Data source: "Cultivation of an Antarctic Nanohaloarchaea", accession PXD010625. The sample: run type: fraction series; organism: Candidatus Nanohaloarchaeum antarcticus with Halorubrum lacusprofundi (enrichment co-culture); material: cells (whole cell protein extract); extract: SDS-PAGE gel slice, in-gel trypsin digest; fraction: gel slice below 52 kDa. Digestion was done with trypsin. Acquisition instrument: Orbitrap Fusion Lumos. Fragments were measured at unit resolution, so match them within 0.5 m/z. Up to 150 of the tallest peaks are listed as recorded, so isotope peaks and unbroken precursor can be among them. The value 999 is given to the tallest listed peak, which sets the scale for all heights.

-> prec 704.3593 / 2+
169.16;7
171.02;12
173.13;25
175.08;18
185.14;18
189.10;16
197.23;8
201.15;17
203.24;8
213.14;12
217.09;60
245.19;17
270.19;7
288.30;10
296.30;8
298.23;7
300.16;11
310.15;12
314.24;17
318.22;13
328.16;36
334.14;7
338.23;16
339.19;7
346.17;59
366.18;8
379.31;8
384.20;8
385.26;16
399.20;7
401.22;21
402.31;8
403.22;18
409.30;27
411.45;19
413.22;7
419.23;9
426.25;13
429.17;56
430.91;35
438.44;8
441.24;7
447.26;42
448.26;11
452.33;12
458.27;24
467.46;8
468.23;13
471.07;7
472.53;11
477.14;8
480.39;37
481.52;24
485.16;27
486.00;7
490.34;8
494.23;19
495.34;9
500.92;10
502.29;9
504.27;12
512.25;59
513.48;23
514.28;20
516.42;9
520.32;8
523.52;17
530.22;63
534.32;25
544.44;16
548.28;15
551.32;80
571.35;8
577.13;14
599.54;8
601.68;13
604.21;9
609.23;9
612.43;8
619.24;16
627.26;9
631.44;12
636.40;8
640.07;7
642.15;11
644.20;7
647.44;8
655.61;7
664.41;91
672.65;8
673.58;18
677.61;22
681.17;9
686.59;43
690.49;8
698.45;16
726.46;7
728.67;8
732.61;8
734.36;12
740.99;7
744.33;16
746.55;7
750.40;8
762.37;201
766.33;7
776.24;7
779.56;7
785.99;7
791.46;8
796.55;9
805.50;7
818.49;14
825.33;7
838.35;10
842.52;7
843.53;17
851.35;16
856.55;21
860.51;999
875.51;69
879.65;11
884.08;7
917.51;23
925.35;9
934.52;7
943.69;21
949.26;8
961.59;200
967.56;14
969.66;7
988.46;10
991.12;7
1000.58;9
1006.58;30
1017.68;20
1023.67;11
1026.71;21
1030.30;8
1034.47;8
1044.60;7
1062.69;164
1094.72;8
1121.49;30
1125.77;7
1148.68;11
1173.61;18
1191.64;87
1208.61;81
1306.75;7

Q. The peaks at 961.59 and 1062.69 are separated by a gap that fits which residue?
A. Gap 101.10: threonine (T), residue mass 101.05.

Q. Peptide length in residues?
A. It contains 13 residues.

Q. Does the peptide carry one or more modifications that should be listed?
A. No, there is none to report.

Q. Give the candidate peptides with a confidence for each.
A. TDETTPVIAAAYR
Posterior probability: 99%
Other candidates: n/a

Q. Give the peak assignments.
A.
217.09: b2
328.16: b3-H2O
346.17: b3
409.30: y3
429.17: b4-H2O
430.91: y8^2
447.26: b4
448.26: b4 M+1
480.39: y4
530.22: b5-H2O
534.32: y5-NH3
551.32: y5
664.41: y6
860.51: y8
943.69: y9-H2O
961.59: y9
1062.69: y10
1191.64: y11

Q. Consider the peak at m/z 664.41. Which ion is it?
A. Assignment for m/z 664.41: y6, i.e. the last 6 residues (IAAAYR), charge 1+.